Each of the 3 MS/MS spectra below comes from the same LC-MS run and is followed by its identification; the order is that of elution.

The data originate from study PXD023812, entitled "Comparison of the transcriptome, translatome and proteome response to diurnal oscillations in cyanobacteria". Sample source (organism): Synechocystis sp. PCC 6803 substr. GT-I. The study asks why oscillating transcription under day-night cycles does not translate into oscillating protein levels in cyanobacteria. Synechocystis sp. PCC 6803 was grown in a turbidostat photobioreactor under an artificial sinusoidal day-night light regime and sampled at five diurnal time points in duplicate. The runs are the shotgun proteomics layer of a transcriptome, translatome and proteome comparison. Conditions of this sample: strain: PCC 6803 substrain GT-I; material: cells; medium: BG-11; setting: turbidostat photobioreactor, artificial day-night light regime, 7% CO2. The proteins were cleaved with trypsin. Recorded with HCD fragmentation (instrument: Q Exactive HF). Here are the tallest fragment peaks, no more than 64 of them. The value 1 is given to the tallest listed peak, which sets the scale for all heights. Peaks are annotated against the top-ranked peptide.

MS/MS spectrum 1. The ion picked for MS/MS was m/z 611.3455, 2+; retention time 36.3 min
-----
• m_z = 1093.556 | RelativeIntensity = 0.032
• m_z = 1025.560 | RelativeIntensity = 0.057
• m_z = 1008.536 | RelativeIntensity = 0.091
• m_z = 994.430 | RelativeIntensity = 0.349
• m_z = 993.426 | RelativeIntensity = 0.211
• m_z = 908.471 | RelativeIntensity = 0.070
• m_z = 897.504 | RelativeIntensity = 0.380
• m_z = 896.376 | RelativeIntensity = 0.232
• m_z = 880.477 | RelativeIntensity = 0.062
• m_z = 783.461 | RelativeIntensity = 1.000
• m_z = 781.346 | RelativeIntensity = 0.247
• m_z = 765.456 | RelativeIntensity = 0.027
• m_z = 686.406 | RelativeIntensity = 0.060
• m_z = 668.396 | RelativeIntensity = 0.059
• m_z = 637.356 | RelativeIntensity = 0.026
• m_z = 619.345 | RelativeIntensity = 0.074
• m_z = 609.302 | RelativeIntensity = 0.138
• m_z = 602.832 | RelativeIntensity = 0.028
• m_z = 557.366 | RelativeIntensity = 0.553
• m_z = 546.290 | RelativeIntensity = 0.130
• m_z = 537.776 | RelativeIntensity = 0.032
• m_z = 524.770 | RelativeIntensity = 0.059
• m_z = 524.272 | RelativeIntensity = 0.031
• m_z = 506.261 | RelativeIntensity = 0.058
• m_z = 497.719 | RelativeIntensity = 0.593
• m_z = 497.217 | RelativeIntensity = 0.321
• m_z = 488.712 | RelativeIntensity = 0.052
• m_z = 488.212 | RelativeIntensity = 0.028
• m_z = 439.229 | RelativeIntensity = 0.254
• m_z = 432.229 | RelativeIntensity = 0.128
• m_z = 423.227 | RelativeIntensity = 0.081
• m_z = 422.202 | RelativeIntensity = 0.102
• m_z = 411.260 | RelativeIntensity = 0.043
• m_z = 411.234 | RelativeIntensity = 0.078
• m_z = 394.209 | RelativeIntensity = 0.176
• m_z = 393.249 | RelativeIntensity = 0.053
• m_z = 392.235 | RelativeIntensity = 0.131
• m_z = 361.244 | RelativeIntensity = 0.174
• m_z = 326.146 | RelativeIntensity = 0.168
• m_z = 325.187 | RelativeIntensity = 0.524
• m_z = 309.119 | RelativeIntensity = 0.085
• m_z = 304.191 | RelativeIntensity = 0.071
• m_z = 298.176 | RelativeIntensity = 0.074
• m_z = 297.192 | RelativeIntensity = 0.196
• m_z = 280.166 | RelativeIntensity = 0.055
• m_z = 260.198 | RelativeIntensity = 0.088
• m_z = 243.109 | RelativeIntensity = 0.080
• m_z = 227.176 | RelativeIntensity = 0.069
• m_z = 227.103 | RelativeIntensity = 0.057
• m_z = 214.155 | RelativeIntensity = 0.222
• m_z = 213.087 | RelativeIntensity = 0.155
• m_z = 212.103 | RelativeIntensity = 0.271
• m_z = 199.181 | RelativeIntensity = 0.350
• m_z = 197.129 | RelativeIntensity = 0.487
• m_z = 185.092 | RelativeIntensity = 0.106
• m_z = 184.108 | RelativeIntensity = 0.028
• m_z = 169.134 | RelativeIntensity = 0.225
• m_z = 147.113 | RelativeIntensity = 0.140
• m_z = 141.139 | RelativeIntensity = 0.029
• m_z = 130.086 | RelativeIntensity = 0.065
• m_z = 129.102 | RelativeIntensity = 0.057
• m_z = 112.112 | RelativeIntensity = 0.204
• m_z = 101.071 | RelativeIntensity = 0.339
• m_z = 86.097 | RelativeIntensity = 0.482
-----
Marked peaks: 147.113 -> y_1 +K | 260.198 -> y_2 +I | 361.244 -> y_3 +T | 557.366 -> y_5 +PV | 686.406 -> y_6 +E | 783.461 -> y_7 +P | 392.235 -> y_7++ | 897.504 -> y_8 +N | 1025.560 -> y_9 +Q | 197.129 -> b_2 +[Delta:H(2)C(2)]-IG | 325.187 -> b_3 +Q | 439.229 -> b_4 +N | 129.102 -> y_1-H2O | 130.086 -> y_1-NH3 | 668.396 -> y_6-H2O | 765.456 -> y_7-H2O | 880.477 -> y_8-NH3 | 1008.536 -> y_9-NH3 | 422.202 -> b_4-NH3 | 112.112 -> a_1 | 169.134 -> a_2 | 297.192 -> a_3 | 411.234 -> a_4 | 602.832 -> precursor-NH3++ | 184.108 -> internal NP-CO | 212.103 -> internal NP | 227.103 -> internal PE | 243.109 -> internal QN | 280.166 -> internal PVT-H2O | 298.176 -> internal PVT | 411.260 -> internal PVTI | 423.227 -> internal PEPV | 524.272 -> internal PEPVT | 637.356 -> internal PEPVTI | 86.097 -> immonium L/I | 101.071 -> immonium Q
Sequences that fit:
- [Delta:H(2)C(2)]-IGQNPEPVTIK: high
Modifications: an acetaldehyde adduct on the N-terminus
Precursor error: -0.0 ppm
Species: Synechocystis sp.
Observed mass: 1220.676 Da

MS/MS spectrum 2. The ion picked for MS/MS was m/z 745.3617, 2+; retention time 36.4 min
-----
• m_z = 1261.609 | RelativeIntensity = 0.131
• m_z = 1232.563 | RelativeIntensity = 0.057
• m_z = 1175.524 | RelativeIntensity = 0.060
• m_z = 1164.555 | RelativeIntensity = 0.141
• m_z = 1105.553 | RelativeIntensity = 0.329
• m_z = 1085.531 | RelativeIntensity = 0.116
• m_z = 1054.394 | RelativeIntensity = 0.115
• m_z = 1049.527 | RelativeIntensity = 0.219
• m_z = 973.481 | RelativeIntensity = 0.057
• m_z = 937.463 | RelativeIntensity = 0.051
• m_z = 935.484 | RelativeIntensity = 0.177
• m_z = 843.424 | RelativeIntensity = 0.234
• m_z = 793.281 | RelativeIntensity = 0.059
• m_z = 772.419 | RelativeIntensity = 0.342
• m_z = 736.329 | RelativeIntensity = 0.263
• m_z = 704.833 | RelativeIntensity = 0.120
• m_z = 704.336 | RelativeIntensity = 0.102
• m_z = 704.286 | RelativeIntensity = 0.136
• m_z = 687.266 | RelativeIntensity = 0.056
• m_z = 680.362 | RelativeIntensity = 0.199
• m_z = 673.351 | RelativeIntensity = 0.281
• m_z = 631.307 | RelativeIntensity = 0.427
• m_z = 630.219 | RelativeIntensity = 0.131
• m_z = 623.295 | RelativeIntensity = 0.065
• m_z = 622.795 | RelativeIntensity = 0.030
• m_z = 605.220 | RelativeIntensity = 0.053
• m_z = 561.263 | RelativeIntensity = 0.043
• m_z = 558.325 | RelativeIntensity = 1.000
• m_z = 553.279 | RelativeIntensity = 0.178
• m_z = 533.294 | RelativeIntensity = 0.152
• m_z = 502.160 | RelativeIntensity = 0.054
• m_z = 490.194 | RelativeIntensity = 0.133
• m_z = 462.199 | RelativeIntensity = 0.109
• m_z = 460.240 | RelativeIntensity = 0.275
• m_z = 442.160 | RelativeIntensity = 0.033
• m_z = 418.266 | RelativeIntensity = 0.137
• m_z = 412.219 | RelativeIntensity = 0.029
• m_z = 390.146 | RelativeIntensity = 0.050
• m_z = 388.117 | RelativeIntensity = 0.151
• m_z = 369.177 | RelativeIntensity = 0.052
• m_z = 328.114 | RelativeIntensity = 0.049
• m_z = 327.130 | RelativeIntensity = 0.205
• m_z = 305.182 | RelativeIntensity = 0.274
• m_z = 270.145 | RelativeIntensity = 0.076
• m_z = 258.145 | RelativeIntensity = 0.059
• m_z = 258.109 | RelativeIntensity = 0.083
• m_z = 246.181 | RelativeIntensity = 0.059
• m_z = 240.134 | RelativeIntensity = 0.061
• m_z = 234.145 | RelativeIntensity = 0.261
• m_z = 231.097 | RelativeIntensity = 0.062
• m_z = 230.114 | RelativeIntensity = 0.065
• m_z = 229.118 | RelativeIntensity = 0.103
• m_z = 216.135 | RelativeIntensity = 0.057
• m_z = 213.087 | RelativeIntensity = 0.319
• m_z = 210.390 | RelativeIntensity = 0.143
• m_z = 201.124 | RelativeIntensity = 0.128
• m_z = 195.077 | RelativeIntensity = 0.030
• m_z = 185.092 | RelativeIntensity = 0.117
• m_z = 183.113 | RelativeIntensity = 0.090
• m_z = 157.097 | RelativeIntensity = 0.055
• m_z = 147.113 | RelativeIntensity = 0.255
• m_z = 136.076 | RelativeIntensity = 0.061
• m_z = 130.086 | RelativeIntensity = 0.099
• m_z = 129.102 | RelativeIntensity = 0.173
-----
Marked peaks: 147.113 -> y_1 +K | 246.181 -> y_2 +V | 558.325 -> y_5 +PSQ | 673.351 -> y_6 +D | 772.419 -> y_7 +V | 935.484 -> y_8 +Y | 1049.527 -> y_9 +N | 1164.555 -> y_10 +N[Deamidated] | 1261.609 -> y_11 +P | 631.307 -> y_11++ | 229.118 -> b_2 +ID | 129.102 -> y_1-H2O | 130.086 -> y_1-NH3 | 622.795 -> y_11-NH3++ | 201.124 -> a_2 | 327.130 -> internal PN[Deamidated]N | 328.114 -> internal DPN[Deamidated] | 412.219 -> internal PSQV | 442.160 -> internal DPN[Deamidated]N | 490.194 -> internal PN[Deamidated]NY | 704.286 -> internal PN[Deamidated]NYVD | 136.076 -> immonium Y
Sequences that fit:
- IDPN[Deamidated]NYVDPSQVK: very high
Modifications: deamidation on N4
Precursor error: -0.5 ppm
Species: Synechocystis sp.
Observed mass: 1488.709 Da

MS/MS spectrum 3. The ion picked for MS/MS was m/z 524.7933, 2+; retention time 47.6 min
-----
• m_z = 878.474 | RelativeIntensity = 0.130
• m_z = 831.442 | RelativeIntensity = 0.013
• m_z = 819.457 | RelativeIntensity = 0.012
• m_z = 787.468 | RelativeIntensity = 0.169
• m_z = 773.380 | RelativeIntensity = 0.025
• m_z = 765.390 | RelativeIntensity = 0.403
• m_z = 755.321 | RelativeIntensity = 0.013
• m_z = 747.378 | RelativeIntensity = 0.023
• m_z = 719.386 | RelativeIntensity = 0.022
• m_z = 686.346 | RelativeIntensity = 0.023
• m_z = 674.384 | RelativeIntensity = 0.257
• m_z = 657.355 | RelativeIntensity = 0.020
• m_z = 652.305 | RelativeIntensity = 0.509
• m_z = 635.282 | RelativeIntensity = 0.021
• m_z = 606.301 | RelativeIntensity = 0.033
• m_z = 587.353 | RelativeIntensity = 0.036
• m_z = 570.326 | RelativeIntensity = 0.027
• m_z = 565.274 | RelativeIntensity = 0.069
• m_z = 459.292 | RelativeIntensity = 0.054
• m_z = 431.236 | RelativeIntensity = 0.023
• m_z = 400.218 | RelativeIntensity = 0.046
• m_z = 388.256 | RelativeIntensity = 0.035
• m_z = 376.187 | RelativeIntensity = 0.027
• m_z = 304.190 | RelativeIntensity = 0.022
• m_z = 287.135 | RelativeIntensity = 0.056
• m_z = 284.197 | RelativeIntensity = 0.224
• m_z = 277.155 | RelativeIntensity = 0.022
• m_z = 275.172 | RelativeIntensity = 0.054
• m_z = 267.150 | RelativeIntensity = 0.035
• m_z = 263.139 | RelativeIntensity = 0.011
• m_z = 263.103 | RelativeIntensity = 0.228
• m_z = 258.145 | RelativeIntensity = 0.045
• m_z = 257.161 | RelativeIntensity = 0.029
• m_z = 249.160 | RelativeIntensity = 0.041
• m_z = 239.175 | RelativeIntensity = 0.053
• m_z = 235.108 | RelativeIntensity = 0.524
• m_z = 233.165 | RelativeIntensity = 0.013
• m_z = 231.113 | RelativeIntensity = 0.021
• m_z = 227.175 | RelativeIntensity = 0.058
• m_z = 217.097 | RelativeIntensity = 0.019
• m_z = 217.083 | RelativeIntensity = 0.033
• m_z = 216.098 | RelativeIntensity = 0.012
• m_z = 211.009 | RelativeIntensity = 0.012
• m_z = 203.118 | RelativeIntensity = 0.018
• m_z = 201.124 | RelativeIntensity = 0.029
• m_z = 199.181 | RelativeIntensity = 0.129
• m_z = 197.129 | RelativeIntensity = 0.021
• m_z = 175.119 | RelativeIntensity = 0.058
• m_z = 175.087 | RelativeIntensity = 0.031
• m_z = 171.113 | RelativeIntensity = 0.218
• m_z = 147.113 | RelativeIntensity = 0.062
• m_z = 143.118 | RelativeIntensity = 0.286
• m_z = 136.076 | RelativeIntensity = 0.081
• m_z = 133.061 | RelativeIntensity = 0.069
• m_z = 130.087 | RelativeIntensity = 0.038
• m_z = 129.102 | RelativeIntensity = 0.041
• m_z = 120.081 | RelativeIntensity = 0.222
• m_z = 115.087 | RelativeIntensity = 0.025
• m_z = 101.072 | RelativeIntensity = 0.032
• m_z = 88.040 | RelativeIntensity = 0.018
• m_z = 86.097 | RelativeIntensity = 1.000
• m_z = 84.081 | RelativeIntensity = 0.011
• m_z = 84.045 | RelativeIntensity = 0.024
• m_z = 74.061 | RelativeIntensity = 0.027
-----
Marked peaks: 175.119 -> y_1 +R | 565.274 -> y_4 +NT[Formyl]F | 652.305 -> y_5 +S | 765.390 -> y_6 +L | 878.474 -> y_7 +L | 171.113 -> b_2 +GL | 284.197 -> b_3 +L | 635.282 -> y_5-NH3 | 747.378 -> y_6-H2O | 143.118 -> a_2 | 199.181 -> internal LL-CO | 201.124 -> internal LS | 227.175 -> internal LL | 86.097 -> immonium L/I | 120.081 -> immonium F
Sequences that fit:
- GLLLSNT[Formyl]FR: high
Modifications: formylation on T7
Precursor error: +0.7 ppm
Species: Synechocystis sp.
Observed mass: 1047.572 Da